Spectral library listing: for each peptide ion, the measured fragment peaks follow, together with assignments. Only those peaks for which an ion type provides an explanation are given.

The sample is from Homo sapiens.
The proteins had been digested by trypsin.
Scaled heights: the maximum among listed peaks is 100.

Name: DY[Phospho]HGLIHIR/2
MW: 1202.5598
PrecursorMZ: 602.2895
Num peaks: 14
425.268 7 y3
468.134 2 a3
496.122 5 b3
538.347 9 y4
544.778 4 y8^2+
553.142 4 b4
651.429 6 y5
666.231 6 b5
708.452 19 y6
779.310 5 b6
845.510 10 y7
916.368 1 b7
1029.448 3 b8
1203.568 100 precursor
Chance of being right: 99%